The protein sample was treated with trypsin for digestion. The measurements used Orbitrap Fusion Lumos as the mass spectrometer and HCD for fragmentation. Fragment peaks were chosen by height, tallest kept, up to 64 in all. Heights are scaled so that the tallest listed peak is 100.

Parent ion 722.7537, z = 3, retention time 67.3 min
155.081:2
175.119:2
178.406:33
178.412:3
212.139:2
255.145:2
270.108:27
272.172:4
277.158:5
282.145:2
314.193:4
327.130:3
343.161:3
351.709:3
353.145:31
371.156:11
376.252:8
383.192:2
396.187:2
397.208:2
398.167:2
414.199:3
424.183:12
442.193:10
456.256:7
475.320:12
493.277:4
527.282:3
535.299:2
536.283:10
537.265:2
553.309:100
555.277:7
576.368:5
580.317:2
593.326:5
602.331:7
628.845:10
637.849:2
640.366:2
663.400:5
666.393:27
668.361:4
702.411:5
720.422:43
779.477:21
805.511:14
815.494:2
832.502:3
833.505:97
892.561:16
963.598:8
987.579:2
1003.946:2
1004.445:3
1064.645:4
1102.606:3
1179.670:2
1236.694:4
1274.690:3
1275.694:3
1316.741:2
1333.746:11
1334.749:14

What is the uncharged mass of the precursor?
From (m/z − 1.00728) × 3 we get 2165.239 Da.

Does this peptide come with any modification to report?
Yes; a TMTpro tag on the N-terminus.

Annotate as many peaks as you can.
553.31 (y5) | 833.51 (b6) | 720.42 (b5) | 270.11 (int PGD) | 666.39 (y6) | 779.48 (y7) | 892.56 (y8) | 805.51 (a6) | 1334.75 (y13 M+1) | 475.32 (b2) | 1333.75 (y13) | 371.16 (int PGDT) | 442.19 (int PGDTA) | 536.28 (y5-NH3) | 376.25 (b1) | 963.60 (y9) | 456.26 (y4) | 555.28 (int PGDTAL) | 576.37 (b3) | 663.40 (b4) | 277.16 (y5(2+)) | 702.41 (b5-H2O) | 1064.65 (y10) | 1236.69 (y12) | 272.17 (y2) | 1275.69 (b11 M+1) | 1274.69 (b11) | 1102.61 (b9) | 282.15 (int PPS) | 255.15 (y2-NH3) | 175.12 (y1) | 987.58 (b8) | 155.08 (int PG) | 1179.67 (y11) | 383.19 (int LPGD) | 535.30 (y5-H2O) | 815.49 (b6-H2O)

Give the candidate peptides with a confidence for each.
[TMTpro]-AVTSGLPGDTALLLPPSPR
Certainty: 0.99

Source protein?
BCL-6 corepressor (BCOR, Q6W2J9), residues 320 to 338.

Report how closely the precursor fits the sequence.
Using the theoretical m/z of 722.7533, one obtains an error of +0.6 ppm.